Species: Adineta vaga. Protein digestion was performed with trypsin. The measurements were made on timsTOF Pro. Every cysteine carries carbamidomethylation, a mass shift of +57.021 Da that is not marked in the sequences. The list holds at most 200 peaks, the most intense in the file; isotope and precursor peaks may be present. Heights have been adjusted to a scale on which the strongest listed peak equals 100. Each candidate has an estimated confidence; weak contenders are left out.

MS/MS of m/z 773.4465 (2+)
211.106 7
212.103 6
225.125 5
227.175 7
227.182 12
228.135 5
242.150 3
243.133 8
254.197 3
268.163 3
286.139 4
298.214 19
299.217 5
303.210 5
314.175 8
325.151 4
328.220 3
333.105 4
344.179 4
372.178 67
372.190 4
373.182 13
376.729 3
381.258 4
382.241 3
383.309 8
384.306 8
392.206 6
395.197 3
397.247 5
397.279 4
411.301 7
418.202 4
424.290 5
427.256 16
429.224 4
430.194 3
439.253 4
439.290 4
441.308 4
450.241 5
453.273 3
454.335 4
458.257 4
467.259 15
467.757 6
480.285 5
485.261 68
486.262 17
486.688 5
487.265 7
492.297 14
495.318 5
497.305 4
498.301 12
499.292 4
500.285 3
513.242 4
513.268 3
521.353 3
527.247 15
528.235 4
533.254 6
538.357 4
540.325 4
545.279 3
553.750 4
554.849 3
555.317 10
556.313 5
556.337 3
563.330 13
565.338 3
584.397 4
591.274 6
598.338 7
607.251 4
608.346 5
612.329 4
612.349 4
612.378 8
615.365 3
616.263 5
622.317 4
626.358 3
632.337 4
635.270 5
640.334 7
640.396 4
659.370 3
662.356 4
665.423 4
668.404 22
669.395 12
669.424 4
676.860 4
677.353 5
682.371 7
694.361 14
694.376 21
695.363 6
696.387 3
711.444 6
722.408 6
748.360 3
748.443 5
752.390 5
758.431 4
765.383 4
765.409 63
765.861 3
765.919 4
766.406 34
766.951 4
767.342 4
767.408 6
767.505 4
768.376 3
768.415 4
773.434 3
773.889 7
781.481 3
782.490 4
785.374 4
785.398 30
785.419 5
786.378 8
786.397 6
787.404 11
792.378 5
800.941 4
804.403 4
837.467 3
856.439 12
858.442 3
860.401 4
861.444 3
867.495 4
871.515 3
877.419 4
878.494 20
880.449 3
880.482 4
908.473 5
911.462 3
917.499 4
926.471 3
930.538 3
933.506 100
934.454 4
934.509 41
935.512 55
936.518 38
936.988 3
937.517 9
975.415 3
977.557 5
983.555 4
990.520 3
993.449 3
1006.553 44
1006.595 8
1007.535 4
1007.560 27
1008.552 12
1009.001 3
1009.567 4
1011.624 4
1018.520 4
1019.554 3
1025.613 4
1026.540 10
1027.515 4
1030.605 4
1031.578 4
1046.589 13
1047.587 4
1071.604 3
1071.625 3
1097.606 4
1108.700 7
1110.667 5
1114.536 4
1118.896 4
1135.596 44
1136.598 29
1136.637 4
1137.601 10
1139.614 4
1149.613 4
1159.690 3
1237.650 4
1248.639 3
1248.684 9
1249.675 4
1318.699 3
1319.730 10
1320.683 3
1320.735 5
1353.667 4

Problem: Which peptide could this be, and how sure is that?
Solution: LLAIEAGIAMAGLFR
Certainty: 0.99
Lower-ranked matches: none close

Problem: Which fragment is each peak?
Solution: y7 at 765.409, y9 at 935.512, y11 at 1135.596, y10 at 1006.553, y9 isotope at 936.518, y7 isotope at 766.406, y11 isotope at 1136.598, y10 isotope at 1007.560, b7 at 668.404, y6 at 694.376, y8 at 878.494, b3 at 298.214, LAIE internal at 427.256, y4 at 492.297, y5 at 563.330, y13 at 1319.730, y11 2nd isotope at 1137.601, y12 at 1248.684, y9 2nd isotope at 937.517, AIE internal at 314.175, b4 at 411.301, b2 at 227.175, y7 2nd isotope at 767.408, b3 isotope at 299.217, y6-NH3 at 677.353, y13 isotope at 1320.735, b10 at 983.555, y7 3rd isotope at 768.415, b8 at 781.481, AGI internal at 242.150

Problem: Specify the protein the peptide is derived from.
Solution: Protein HGH1 homolog (EDS130_LOCUS12961, A0A814E6G1, Adineta ricciae), residues 224 to 238; number of other genes with the same peptide: 10.

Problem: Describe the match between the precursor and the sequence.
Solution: m/z calculated: 773.4447. Resulting error: +2.3 ppm.

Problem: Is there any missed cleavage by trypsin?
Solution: The peptide contains none.

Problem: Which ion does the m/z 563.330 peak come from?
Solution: The identity of the m/z 563.330 peak is y5: the last 5 residues (AGLFR), charge 1+.